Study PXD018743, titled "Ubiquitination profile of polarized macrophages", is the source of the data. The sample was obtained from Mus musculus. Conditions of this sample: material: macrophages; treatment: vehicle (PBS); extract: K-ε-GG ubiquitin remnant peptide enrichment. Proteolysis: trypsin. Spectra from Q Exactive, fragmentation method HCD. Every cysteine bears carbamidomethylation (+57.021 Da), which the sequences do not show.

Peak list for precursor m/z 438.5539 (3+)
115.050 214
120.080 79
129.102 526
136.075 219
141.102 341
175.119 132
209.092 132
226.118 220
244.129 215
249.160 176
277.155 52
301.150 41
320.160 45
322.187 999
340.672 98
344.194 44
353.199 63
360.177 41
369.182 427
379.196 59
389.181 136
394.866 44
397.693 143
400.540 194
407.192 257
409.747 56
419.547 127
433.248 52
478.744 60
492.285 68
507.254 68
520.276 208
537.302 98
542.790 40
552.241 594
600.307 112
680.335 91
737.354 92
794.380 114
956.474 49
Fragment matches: 175.12: y1; 322.19: y2; 552.24: y4; 794.38: y5; 397.69: y5++; 244.13: b2; 407.19: b3; 520.28: b4; 226.12: b2-H2O; 389.18: b3-H2O; 379.20: a3; 492.29: a4; 249.16: int. YI-CO; 277.16: int. YI; 120.08: imm. F; 136.08: imm. Y
Possible peptides: {"DKYIK[+114.0429]DDFR": 0.99}
Modifications: a diglycine remnant of ubiquitin on K5
Theoretical neutral mass: 1312.6412 Da
Precursor mass error: -1.0 ppm
Backbone bonds with an ion: 6 of 8
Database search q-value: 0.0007
Organism: Mus musculus